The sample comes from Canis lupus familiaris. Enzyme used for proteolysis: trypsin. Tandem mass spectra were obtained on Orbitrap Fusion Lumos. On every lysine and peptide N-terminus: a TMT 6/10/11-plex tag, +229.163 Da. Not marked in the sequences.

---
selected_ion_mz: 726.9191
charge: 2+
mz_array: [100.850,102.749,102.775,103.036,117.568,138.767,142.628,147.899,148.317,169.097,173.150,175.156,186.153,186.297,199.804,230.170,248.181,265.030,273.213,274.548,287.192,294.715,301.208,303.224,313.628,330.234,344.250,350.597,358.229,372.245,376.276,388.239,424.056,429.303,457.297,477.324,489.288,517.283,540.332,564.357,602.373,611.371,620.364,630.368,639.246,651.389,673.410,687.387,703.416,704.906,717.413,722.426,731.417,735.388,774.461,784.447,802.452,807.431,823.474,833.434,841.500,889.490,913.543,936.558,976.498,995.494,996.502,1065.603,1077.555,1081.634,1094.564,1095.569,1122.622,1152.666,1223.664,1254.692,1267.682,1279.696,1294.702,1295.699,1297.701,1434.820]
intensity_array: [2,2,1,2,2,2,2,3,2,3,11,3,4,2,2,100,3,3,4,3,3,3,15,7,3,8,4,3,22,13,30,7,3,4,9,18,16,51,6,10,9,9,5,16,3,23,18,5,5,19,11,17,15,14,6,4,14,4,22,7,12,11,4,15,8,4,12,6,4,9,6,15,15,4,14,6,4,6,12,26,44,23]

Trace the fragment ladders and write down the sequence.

The 2+ precursor ion, m/z 726.9191, has neutral mass 1451.824 Da.

y series (read from the C-terminus; start 19.018, water plus a proton):
y1 376.276: +357.258 = K(+229.16)
y2 477.324: +101.048 = T
y3 564.357: +87.033 = S
y4 651.389: +87.032 = S
y5 722.426: +71.037 = A
y6 823.474: +101.048 = T
y7 936.558: +113.084 = L/I
y8 1065.603: +129.045 = E
y9 1122.622: +57.019 = G
Taking the last y ion from MH+ leaves 330.21 = T with the terminal +229.16

b series, N-terminal end first, starting from the mass of a proton (1.007):
b2 388.239: +387.232 = perhaps A + S, or G + T, after taking off the terminal +229.16 (order unknown)
b3 517.283: +129.044 = E
b4 630.368: +113.085 = L/I
b5 731.417: +101.049 = T
b6 802.452: +71.035 = A
b7 889.490: +87.038 = S
b9 1077.555: +188.065 = perhaps G + M, or S + T (order unknown)
Difference between MH+ less water and the last b ion: 357.27 = K(+229.16)

It matches TGEITASSTK, which is 1451.824 Da by calculation. Caveat: nothing in these steps tells L from I.

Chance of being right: 0.99
Assignments: [(230.170, "tag ion"), (303.224, "a1"), (376.276, "y1"), (388.239, "b2"), (477.324, "y2"), (489.288, "a3"), (517.283, "b3"), (564.357, "y3"), (602.373, "a4"), (630.368, "b4"), (651.389, "y4"), (703.416, "a5"), (722.426, "y5"), (731.417, "b5"), (774.461, "a6"), (784.447, "b6-H2O"), (802.452, "b6"), (823.474, "y6"), (889.490, "b7"), (936.558, "y7"), (1065.603, "y8"), (1077.555, "b9"), (1122.622, "y9")]